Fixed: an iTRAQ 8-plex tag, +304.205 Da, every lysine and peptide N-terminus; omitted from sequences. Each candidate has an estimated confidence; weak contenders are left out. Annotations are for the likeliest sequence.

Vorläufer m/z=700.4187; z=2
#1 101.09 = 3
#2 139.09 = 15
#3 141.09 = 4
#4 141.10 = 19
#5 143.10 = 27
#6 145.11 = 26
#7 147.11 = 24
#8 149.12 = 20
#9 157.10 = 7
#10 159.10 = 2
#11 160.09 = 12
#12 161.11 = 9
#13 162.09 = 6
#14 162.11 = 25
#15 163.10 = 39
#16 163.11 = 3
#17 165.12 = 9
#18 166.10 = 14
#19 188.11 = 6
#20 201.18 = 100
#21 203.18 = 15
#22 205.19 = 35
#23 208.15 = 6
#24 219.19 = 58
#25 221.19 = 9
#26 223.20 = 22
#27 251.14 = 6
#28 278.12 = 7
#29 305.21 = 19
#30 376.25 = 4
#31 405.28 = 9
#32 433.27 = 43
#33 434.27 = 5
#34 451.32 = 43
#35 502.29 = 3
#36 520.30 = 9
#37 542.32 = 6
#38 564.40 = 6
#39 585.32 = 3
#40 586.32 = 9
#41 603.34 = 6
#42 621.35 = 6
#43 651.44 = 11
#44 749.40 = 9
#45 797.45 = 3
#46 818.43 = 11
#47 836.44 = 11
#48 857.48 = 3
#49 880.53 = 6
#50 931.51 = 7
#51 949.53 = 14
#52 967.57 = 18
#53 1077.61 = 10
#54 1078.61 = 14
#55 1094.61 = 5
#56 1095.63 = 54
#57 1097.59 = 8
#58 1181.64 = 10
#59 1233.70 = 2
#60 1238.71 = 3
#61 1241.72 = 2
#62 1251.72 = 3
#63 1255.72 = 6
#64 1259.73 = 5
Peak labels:
tag ion: 305.21
a1: 405.28
b1: 433.27
y1: 451.32
b2-H2O: 502.29
b2: 520.30
y2: 564.40
b3-H2O: 603.34
b3: 621.35
y3: 651.44
b4: 749.40
b5-H2O: 818.43
b5: 836.44
y5: 880.53
b6-H2O: 931.51
b6: 949.53
y6: 967.57
First choice: QSTQSIK - 99%
Elemental formula: C46[13C]14H106N16[15N]2O19
Precursor error: -4.5 ppm
Share of listed intensity explained: 25%
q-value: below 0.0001
From protein: Neurofilament medium chain a (A0A3Q1HS12)
Protein positions: 896-902
Organism: Acanthochromis polyacanthus
Neutral mass: 1398.823 Da
Order not fixed by the main ion series: none

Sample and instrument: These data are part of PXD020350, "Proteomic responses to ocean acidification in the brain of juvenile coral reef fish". Sample species: Acanthochromis polyacanthus. Recorded for this sample: material: whole brain; time: juvenile, 5 weeks old; extract: protein, tryptic peptides, SCX fractionated; mixed channels: control and elevated CO2 (short-term, long-term, inter-generational) for sensitive and tolerant parental phenotypes. The digest was prepared with trypsin. What were the spectra measured on? Q Exactive HF.